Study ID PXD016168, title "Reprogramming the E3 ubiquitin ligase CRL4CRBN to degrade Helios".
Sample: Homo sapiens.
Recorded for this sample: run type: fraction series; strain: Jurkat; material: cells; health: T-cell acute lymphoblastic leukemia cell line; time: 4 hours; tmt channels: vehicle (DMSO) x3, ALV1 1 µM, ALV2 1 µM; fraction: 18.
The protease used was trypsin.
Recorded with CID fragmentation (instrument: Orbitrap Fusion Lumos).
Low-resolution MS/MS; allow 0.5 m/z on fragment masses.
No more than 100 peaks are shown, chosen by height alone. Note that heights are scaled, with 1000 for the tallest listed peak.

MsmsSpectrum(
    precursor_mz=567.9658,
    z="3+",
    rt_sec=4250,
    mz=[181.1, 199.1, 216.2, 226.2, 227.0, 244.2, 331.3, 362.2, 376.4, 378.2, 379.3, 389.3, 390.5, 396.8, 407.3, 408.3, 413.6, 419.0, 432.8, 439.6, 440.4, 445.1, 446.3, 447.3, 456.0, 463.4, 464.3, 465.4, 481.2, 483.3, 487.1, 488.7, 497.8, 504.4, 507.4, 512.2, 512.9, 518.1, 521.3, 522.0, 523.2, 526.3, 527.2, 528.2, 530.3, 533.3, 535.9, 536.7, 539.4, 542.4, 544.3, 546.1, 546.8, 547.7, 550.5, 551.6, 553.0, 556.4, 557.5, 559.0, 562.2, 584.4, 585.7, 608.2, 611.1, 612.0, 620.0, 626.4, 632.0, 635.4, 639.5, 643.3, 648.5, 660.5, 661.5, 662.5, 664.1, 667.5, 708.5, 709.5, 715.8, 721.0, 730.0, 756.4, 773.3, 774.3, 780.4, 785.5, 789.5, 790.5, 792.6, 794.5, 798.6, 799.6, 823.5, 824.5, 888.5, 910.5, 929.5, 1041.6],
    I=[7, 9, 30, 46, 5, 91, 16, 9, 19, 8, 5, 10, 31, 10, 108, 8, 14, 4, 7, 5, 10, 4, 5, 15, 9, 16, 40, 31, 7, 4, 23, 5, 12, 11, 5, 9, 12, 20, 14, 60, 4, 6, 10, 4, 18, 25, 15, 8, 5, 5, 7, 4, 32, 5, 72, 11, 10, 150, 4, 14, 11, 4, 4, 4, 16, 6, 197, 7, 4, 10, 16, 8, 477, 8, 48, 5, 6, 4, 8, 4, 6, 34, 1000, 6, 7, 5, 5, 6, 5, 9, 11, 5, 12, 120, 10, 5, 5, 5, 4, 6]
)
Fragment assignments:
| m/z | ion |
|---|---|
| 216.2 | a2 |
| 226.2 | b2-H2O |
| 244.2 | b2 |
| 407.3 | b3 |
| 408.3 | b3 isotope |
| 464.3 | b4 |
| 487.1 | y11+++ |
| 522.0 | y7++ |
| 533.3 | a5 |
| 620.0 | y9++ |
| 648.5 | y10++ |
| 661.5 | y4 |
| 662.5 | y4 isotope |
| 721.0 | y11-H2O++ |
| 730.0 | y11++ |
ID: NEYGPVLHMPTSK(+229.16)
Confidence in the match: high
Molecular formula: C73[13C]4H121N18[15N]O22S
Theoretical neutral mass: 1700.8759 Da
Mass error: -0.2 ppm
Share of listed intensity explained: 67%
Bonds covered: 5 of 12
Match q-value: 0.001
Species: Homo sapiens
Precursor neutral mass: 1700.876 Da